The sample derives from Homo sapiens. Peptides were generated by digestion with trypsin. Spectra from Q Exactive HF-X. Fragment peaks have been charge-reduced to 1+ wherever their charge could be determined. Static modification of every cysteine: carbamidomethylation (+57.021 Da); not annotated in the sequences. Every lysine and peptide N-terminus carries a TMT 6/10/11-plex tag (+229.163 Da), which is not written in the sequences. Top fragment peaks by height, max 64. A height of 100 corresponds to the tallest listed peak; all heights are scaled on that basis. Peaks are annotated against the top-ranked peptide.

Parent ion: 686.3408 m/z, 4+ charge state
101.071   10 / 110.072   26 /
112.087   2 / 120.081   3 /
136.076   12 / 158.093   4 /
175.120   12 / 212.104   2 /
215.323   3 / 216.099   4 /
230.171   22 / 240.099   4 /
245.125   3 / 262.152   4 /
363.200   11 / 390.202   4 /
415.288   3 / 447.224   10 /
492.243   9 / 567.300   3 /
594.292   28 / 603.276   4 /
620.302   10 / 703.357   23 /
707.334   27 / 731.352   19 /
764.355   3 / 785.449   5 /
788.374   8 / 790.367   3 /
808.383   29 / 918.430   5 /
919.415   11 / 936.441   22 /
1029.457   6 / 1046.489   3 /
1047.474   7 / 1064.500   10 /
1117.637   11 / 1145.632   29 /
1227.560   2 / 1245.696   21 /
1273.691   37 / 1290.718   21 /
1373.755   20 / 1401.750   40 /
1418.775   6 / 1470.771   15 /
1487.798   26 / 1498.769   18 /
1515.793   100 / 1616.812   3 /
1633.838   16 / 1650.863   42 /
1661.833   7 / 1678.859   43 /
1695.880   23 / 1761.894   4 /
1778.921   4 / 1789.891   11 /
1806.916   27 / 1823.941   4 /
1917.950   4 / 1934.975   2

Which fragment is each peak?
{"y1 +R": 175.120, "y2 +S": 262.152, "y3 +T": 363.200, "y4 +E": 492.243, "y5 +Q": 620.302, "y6 +S": 707.334, "y7 +T": 808.383, "y8 +Q": 936.441, "y9 +Q": 1064.500, "y10 +Y": 1227.560, "b1 +C": 390.202, "b2 +G": 447.224, "b3 +F": 594.292, "b4 +H": 731.352, "b5 +G": 788.374, "b6 +K": 1145.632, "b7 +Q": 1273.691, "b8 +Q": 1401.750, "b9 +N": 1515.793, "b10 +Y": 1678.859, "b11 +Q": 1806.916, "b12 +Q": 1934.975, "y1-17": 158.093, "y2-17": 245.125, "y5-17": 603.276, "y7-18": 790.367, "y8-18": 918.430, "y8-17": 919.415, "y9-18": 1046.489, "y9-17": 1047.474, "b9-17": 1498.769, "b10-17": 1661.833, "b11-17": 1789.891, "b12-17": 1917.950, "a4": 703.357, "a6": 1117.637, "a7": 1245.696, "a8": 1373.755, "a9": 1487.798, "a10": 1650.863, "a11": 1778.921, "int(SQ)": 216.099, "int(GK)": 415.288, "imm(Q)": 101.071, "imm(H)": 110.072, "imm(R-17)": 112.087, "imm(F)": 120.081, "imm(Y)": 136.076, "tag ion": 230.171}

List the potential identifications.
1) CGFHGKQQNYQQTSQETSR (secure, 99%)

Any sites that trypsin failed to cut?
1: after K6.

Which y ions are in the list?
y1, y2, y3, y4, y5, y6, y7, y8, y9 and y10.

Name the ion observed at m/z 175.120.
m/z: 175.120 | Ion: y1 | Description: the last residue (R), charge 1+

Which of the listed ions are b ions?
b1, b2, b3, b4, b5, b6, b7, b8, b9, b10, b11 and b12.